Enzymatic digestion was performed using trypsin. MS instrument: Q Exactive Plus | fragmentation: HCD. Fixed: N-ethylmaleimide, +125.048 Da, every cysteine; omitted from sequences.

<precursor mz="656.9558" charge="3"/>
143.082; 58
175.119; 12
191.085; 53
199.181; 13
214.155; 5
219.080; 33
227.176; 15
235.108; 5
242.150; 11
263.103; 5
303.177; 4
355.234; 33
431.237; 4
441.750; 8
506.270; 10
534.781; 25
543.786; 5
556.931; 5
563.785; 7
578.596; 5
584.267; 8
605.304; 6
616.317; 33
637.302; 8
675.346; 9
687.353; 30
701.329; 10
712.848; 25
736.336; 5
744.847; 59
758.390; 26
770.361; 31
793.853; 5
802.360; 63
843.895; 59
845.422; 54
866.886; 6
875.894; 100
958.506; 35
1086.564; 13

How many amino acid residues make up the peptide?
Length: 16 residues.

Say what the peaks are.
| m/z | ion |
|---|---|
| 175.119 | y(1) |
| 441.750 | y(7) 2+ |
| 506.270 | y(8) 2+ |
| 563.785 | y(9) 2+ |
| 637.302 | y(10) 2+ |
| 701.329 | y(11) 2+ |
| 744.847 | y(12) 2+ |
| 802.360 | y(13) 2+ |
| 875.894 | y(14) 2+ |
| 584.267 | y(14) 3+ |
| 219.080 | b(2) |
| 605.304 | y(10)-CH4SO 2+ |
| 712.848 | y(12)-CH4SO 2+ |
| 736.336 | y(12)-NH3 2+ |
| 770.361 | y(13)-CH4SO 2+ |
| 793.853 | y(13)-NH3 2+ |
| 843.895 | y(14)-CH4SO 2+ |
| 866.886 | y(14)-H2O 2+ |
| 191.085 | a(2) |
| 235.108 | int FD-CO |
| 263.103 | int FD |

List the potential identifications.
SMFDSQM(ox)DELREAHTR
Certainty: 99%
Looks chimeric with: LLQLSAAGQQQR, charge 2, m/z 656.87; its peaks: b(2) 227.176, y(2) 303.177, b(3) 355.234, y(3) 431.237, y(5) 616.317, y(6) 687.353, y(7) 758.390, y(8) 845.422, y(9) 958.506, y(10) 1086.564